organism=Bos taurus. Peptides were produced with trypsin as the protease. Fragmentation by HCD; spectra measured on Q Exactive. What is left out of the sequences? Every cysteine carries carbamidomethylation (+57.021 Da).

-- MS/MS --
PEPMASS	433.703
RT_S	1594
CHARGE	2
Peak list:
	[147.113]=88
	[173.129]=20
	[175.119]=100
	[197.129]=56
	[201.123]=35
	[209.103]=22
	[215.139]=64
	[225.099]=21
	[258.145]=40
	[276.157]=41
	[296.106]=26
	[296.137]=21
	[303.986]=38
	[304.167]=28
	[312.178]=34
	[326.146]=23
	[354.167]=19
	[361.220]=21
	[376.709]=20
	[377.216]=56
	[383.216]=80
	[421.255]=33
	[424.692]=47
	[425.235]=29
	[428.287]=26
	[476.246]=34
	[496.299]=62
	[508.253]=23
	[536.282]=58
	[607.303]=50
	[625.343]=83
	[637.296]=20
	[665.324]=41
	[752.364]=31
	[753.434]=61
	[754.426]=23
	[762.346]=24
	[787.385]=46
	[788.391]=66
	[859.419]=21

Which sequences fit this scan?
NSEDFVR [99%]

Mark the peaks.
m/z 175.119: y1
m/z 421.255: y3
m/z 536.282: y4
m/z 665.324: y5
m/z 752.364: y6

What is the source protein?
TBC domain-containing protein kinase-like protein (TBCK, F1MSR5), residues 832 to 838.

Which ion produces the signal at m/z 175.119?
m/z 175.119 is identified as y1, representing the last residue (R), charge 1+.

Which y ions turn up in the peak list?
y1, y3, y4, y5 and y6.